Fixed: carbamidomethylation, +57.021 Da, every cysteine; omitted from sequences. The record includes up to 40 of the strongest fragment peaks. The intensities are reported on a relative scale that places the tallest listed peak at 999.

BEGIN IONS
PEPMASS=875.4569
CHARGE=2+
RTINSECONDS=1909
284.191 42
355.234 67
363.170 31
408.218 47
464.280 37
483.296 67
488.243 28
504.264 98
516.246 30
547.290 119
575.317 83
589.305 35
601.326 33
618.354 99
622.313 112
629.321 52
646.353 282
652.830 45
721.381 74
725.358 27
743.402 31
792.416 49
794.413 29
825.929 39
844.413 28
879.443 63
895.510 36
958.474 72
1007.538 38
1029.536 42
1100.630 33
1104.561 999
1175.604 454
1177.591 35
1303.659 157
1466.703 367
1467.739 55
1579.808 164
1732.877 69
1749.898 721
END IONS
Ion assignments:
284.191	b3
408.218	y3
504.264	y9(2+)
575.317	b5
618.354	a6
622.313	y5
629.321	b6-NH3
646.353	b6
721.381	y6
725.358	y13-NH3(2+)
743.402	b7
792.416	y7
825.929	y15(2+)
879.443	y8
1029.536	b10
1104.561	y10
1175.604	y11
1303.659	y12
1466.703	y13
1579.808	y14
1749.898	precursor
Best match: VAIYQAPQSAVDVFNK
Certainty: 99%
Alternative assignments: nothing close
Chemical formula: C80H124N20O24 | Monoisotopic mass: 1748.9097 Da | Precursor mass error: -6.0 ppm | Share of listed intensity explained: 82% | Bond coverage: 12 of 15 | Protein: ABC transporter domain-containing protein (PDIGIT_LOCUS3732, A0A9W4U8C4) | Taxon: Periconia digitata | Measured neutral mass: 1748.899 Da

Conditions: Derived from Periconia digitata. Recorded for this sample: strain: Y3 (CNCM I-4278); material: mycelium. Cleavage enzyme: trypsin. Which instrument? timsTOF Pro.